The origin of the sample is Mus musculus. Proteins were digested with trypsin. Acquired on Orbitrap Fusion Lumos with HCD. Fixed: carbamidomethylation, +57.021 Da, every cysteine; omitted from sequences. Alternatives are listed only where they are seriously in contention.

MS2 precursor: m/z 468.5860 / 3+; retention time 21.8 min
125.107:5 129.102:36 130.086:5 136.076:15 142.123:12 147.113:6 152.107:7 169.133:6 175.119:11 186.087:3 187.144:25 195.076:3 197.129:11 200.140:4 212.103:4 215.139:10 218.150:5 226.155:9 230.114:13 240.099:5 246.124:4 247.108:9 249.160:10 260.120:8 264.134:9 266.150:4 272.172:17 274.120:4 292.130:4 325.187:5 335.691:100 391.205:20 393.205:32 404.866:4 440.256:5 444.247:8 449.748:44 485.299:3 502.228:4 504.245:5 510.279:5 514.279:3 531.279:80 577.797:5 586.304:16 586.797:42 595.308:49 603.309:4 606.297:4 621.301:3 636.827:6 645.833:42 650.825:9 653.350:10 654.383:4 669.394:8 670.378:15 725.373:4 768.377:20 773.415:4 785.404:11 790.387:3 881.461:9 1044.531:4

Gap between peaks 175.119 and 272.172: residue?
That is a gap of 97.053, so it matches proline (P) (residue mass 97.053).

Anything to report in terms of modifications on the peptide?
No reportable modification.

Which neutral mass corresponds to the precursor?
The expression (m/z − 1.00728) × 3 evaluates to 1402.736 Da.

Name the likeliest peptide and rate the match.
LTQYIDGQGRPR
Chance of being right: 0.99

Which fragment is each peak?
y6^2: 335.69
y9^2: 531.28
y10^2: 595.31
y8^2: 449.75
y10-NH3^2: 586.80
y11^2: 645.83
y7^2: 393.21
a2: 187.14
y7-NH3: 768.38
y2: 272.17
y10-H2O^2: 586.30
y6: 670.38
imm Y: 136.08
int. TQ: 230.11
y1: 175.12
b2-H2O: 197.13
y7: 785.40
b2: 215.14
y6-NH3: 653.35
int. QY-CO: 264.13
y8-NH3: 881.46
y11-H2O^2: 636.83
b3-H2O: 325.19
int. TQ-H2O: 212.10
y9-NH3: 1044.53
int. QY: 292.13
int. GQ: 186.09
y4: 485.30

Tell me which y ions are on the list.
y1, y2, y4, y6, y7, y8, y9, y10 and y11.